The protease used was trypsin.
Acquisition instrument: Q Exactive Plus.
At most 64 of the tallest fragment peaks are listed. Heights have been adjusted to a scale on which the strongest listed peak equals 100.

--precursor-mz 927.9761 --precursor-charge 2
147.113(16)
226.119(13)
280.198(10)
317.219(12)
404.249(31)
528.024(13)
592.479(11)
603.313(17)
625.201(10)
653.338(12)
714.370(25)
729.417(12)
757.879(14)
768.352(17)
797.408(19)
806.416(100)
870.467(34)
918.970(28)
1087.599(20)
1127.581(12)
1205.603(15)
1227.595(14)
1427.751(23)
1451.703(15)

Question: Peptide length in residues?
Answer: 17 residues in total.

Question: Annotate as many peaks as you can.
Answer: 147.113 is y1 +K, 317.219 is y3 +GL, 404.249 is y4 +S, 729.417 is y7 +PEV, 1087.599 is y10 +KET, 1427.751 is y13 +PQD, 714.370 is y13^2, 757.879 is y14^2 +S, 806.416 is y15^2 +P, 870.467 is y16^2 +K, 653.338 is b6, 768.352 is b7 +D, 1451.703 is b13, 797.408 is y15-H2O^2, 226.119 is b2-H2O, 1205.603 is b11-H2O, 918.970 is prec-H2O^2

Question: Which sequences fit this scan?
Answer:
  DKPSPQDKETPEVSGLK (confident)

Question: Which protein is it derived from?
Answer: Dynamin-2A (DRP2A, Q9SE83), residues 550 to 566 (shared; other genes: 3).

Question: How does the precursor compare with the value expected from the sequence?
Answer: Calc. m/z 927.9758, error +0.3 ppm.